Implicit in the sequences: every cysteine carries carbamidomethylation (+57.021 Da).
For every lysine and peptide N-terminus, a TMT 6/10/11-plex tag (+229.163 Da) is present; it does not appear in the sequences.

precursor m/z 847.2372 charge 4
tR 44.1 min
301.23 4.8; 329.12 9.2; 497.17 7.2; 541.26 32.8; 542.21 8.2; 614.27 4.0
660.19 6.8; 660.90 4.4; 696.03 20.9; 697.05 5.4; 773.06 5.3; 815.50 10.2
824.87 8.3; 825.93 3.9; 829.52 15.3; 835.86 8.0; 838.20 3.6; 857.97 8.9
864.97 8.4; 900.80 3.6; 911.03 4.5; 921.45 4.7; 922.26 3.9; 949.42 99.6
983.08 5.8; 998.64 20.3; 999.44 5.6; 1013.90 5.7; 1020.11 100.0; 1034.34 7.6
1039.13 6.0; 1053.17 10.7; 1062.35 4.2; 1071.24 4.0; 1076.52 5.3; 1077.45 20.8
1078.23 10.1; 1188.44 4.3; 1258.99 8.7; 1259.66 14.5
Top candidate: VPFLEFKAPGIPSGMETLKDTPAPR [firm, 99%]
Elemental formula: C148[13C]12H256N33[15N]3O41S | Calculated monoisotopic mass: 3384.9088 Da | Precursor error: +3.2 ppm | Matched intensity: 67% | Protein: Sulfotransferase 1A1 (SULT1A1, P50225) | Residues: 79-103 | Organism: Homo sapiens | Residues the ladder does not order: P2-E5, F6-K7, P9-I11, P12-E16, T17-D20, T21-R25
Identified fragments: a1 301.23; b1 329.12; y5 541.26; y5 isotope 542.21; y9++ 614.27; b8++ 696.03; b5 815.50; b11++ 829.52; y20+++ 857.97; y14++ 864.97; b20+++ 949.42; y17++ 998.64; y24+++ 1020.11; y18++ 1034.34

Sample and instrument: Species: Homo sapiens. Conditions of this sample: material: cultured cells (cell lysate); medium: RPMI with 10% FBS. For digestion, trypsin was used. Tandem mass spectra were obtained on Orbitrap Fusion Lumos by means of CID fragmentation. Expect fragment mass errors of up to 0.5 m/z.